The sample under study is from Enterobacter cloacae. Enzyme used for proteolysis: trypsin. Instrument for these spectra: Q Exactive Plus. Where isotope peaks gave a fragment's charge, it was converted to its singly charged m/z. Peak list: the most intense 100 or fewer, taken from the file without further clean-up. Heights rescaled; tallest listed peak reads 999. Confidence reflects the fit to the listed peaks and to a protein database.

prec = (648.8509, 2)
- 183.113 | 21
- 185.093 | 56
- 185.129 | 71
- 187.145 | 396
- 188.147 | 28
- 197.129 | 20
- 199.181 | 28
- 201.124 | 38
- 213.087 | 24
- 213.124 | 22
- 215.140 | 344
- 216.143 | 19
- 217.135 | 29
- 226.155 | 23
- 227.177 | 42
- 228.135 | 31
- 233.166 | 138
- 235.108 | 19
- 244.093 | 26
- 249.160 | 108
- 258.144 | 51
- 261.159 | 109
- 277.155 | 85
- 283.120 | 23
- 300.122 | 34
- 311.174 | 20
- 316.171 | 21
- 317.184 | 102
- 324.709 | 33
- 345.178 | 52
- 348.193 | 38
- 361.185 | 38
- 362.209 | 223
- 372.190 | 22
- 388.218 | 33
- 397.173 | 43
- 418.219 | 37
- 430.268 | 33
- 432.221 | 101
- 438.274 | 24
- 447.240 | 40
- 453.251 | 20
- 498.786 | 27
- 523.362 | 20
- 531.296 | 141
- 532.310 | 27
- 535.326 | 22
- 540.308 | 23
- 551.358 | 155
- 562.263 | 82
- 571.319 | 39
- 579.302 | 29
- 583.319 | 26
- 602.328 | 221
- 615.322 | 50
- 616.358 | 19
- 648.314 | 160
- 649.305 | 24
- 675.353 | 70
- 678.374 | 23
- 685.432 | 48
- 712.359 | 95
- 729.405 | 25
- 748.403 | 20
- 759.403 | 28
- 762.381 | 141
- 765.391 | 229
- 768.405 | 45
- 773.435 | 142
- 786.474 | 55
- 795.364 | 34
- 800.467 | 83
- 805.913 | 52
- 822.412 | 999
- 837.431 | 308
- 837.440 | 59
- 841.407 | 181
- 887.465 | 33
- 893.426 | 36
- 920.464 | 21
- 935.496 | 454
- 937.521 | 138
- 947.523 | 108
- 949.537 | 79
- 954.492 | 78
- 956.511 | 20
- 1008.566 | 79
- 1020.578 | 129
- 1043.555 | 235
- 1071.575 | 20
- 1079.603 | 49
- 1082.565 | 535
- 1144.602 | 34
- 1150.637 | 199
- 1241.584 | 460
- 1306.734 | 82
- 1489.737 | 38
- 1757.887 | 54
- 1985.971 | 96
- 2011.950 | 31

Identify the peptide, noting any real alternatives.
TLFLGYAVAGER
Est. probability: 99%
Alternatives: nothing close

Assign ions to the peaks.
- y3, 361.185
- y4, 432.221
- y5, 531.296
- y6, 602.328
- y7, 765.391
- y8, 822.412
- y9, 935.496
- y10, 1082.565
- b2, 215.140
- b3, 362.209
- b5, 532.310
- b2-H2O, 197.129
- b7-H2O, 748.403
- a2, 187.145
- int VAG, 228.135
- int LF-CO, 233.166
- int YA, 235.108
- int LF, 261.159
- a2 isotope, 188.147
- b2 isotope, 216.143

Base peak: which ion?
That's y8 at m/z 822.412, in other words the last 8 residues (GYAVAGER), charge 1+.

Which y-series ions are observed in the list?
y3, y4, y5, y6, y7, y8, y9 and y10.

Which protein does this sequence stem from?
D-serine dehydratase (dsdA, A0A4Q2E9P2), residues 243 to 254.